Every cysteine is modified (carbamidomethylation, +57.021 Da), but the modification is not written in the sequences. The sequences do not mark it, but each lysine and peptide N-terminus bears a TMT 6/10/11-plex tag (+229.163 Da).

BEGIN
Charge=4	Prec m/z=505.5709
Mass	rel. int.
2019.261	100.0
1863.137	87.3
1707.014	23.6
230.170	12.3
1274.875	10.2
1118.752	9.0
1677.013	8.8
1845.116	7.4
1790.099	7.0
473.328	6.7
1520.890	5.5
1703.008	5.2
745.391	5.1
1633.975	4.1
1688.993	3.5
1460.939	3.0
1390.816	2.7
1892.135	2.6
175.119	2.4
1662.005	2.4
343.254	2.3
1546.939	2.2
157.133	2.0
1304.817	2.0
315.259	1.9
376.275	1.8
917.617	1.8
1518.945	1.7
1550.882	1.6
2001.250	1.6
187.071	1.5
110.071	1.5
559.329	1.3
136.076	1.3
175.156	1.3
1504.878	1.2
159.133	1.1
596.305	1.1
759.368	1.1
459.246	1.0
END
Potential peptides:
#1 ISEADKSKPK 90%
Formula: C79[13C]16H163N17[15N]4O25 | Theoretical neutral mass: 2018.2547 Da | Error: -0.1 ppm | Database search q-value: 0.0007 | Protein: Leucine--tRNA ligase, mitochondrial (LARS2, Q15031) | Protein positions: 74-83 | Species: Homo sapiens | Measured neutral mass: 2018.254 Da
Annotated peaks: 230.170 = tag ion, 315.259 = a1, 343.254 = b1, 376.275 = y1, 473.328 = y2, 559.329 = b3, 745.391 = b5, 917.617 = y4, 1274.875 = y5, 1460.939 = y7, 1518.945 = a8, 1546.939 = b8, 1677.013 = y9, 2019.261 = p

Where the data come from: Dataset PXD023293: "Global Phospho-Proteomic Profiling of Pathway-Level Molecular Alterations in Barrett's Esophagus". Organism of origin: Homo sapiens. Sample conditions: material: esophageal biopsy; multiplexed: Barrett's esophagus, paired adjacent normal and non-Barrett's control biopsies. Digest: trypsin. What were the spectra measured on? Q Exactive HF-X. Multiply charged fragments may be listed at their singly charged m/z, since the data were charge-deconvoluted.